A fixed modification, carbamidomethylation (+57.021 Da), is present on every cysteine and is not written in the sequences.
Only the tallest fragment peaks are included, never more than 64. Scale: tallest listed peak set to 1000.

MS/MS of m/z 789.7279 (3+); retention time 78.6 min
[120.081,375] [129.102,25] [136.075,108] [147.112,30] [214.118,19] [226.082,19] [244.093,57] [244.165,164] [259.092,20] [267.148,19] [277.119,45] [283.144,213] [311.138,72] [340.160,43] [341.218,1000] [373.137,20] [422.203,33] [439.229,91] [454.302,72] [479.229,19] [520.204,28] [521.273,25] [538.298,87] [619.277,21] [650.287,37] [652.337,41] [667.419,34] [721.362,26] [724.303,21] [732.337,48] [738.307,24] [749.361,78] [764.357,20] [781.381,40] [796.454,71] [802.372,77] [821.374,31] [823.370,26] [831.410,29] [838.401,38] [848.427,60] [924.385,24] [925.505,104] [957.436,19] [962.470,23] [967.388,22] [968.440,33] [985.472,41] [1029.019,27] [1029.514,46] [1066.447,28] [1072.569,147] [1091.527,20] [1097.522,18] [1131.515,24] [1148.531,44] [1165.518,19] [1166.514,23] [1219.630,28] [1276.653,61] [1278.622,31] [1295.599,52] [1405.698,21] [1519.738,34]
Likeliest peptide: YFPAGNVVNEGFFEENVLPPK
Reliability: confident, 99%
Alternative assignments: none
Mods: none | Mass error: +1.5 ppm | Backbone bonds with an ion: 16 of 20 | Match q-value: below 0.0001 | From protein: Golgi-associated plant pathogenesis-related protein 1 (GLIPR2, Q9H4G4) | Position in protein: 133-153 | Observed mass: 2366.162 Da
Fragment assignments: {"imm. F": 120.08, "y1-H2O": 129.10, "imm. Y": 136.08, "y1": 147.11, "internal NV": 214.12, "internal NE-H2O": 226.08, "internal NE": 244.09, "y2": 244.17, "internal EE": 259.09, "internal FE": 277.12, "a2": 283.14, "b2": 311.14, "internal PAGN": 340.16, "y3": 341.22, "internal EEN": 373.14, "internal PAGNV": 439.23, "y4": 454.30, "b4": 479.23, "internal FEEN": 520.20, "internal PAGNVV": 538.30, "b6": 650.29, "y6": 667.42, "a7": 721.36, "b7-NH3": 732.34, "b7": 749.36, "y7": 796.45, "b8-NH3": 831.41, "b8": 848.43, "y8": 925.51, "b9": 962.47, "y19^2": 1029.02, "y19^2 M+1": 1029.51, "y9": 1072.57, "b11-NH3": 1131.52, "b11": 1148.53, "y10": 1219.63, "y11": 1276.65, "b12": 1295.60, "y12": 1405.70, "y13": 1519.74}

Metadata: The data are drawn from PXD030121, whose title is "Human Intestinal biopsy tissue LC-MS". Taxon: Homo sapiens. Sample details: material: colon biopsy tissue; clinical group: severe ulcerative colitis; treatment: none (no infliximab history). Protease used: trypsin. Spectra were recorded on Orbitrap Exploris 480 using HCD fragmentation.